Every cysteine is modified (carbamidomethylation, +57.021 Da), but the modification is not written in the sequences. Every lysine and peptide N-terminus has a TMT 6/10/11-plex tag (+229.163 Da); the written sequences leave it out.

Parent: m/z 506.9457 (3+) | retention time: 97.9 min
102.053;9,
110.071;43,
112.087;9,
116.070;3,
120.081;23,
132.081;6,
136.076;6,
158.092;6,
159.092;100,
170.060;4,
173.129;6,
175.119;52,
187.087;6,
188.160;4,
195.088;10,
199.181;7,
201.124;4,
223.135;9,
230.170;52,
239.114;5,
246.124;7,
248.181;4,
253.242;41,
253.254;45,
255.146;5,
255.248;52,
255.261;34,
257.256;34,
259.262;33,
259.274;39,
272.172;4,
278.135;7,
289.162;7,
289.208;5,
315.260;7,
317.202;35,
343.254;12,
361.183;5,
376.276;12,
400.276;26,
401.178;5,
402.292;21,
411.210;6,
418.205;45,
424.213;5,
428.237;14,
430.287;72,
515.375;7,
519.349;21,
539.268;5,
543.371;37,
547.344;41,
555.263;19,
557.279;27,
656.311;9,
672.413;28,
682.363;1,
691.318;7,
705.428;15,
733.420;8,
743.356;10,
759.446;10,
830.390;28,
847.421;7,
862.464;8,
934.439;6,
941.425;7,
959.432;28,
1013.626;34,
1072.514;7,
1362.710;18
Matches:
1. SLIESWENRR	0.99
Modified residues: only the fixed ones
Formula: C63[13C]4H108N19[15N]O20
Error: -0.0 ppm
Matched intensity: 43%
From protein: Small subunit ribosomal protein S27 (MGAL_10B079968, A0A8B6C2W0)
Protein positions: 386-395
Fragment annotation:
* 175.119 = y1 +R
* 223.135 = y3^2 +NR
* 847.421 = y6 +SWE
* 424.213 = y6^2
* 317.202 = b1 +S
* 430.287 = b2 +L
* 543.371 = b3 +I
* 672.413 = b4 +E
* 759.446 = b5 +S
* 158.092 = y1-NH3
* 428.237 = y3-NH3
* 557.279 = y4-NH3
* 743.356 = y5-NH3
* 830.390 = y6-NH3
* 959.432 = y7-NH3
* 1072.514 = y8-NH3
* 289.208 = a1
* 402.292 = a2
* 515.375 = a3
* 112.087 = immonium R-NH3
* 159.092 = immonium W
* 230.170 = intact tag
Likely co-fragmented peptide: IGFWETHGGER (3+), giving y3 361.183, b2 400.276, y4 418.205, b3 547.344, y5 555.263, y6 656.311, b4 733.420, b5 862.464

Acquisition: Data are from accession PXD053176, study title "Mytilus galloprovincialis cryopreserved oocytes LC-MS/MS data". The origin of the sample is Mytilus galloprovincialis. Experimental condition: material: oocytes; multiplexed conditions: seawater control, DMSO 1.5 M, ethylene glycol 1.5 M, each cryoprotectant with flash freezing or monitored slow freezing; fraction: 5. Proteins were cut into peptides with trypsin. Spectrometer: LTQ Orbitrap Elite.